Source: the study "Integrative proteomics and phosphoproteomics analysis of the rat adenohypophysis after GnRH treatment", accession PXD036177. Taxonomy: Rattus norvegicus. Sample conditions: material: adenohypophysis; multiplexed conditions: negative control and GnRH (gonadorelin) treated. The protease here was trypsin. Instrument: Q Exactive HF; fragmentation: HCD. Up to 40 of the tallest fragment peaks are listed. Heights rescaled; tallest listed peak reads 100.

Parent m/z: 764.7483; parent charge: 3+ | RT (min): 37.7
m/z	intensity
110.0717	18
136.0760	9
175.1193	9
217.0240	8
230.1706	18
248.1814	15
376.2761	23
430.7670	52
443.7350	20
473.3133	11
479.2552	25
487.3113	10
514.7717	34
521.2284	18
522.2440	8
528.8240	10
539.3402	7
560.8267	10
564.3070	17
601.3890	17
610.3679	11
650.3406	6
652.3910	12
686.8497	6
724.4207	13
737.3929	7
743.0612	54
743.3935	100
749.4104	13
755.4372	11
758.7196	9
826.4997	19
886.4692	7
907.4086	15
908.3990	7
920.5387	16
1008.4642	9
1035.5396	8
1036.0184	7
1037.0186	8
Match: (tmt)-AYGEVHAAVMNPVNAYK(tmt) - 0.99
Monoisotopic mass: 2291.2138 Da; Precursor error: +4.0 ppm; Intensity explained: 34%; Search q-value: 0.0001; From protein: Conserved oligomeric Golgi complex subunit 6 (Cog6, Q68FP9); Location: 623-639; Taxon: Rattus norvegicus; Precursor neutral mass: 2291.223 Da; Order taken from the database: A1-E4, M10-N11, P12-V13, N14-A15
Labelled peaks: 110.0717 -> immonium H, 136.0760 -> immonium Y, 230.1706 -> tag ion, 376.2761 -> y1, 443.7350 -> b6++, 479.2552 -> b7++, 514.7717 -> b8++, 539.3402 -> y2, 564.3070 -> b9++, 650.3406 -> b4, 686.8497 -> b11++, 724.4207 -> y4, 749.4104 -> b5, 886.4692 -> b6, 920.5387 -> y6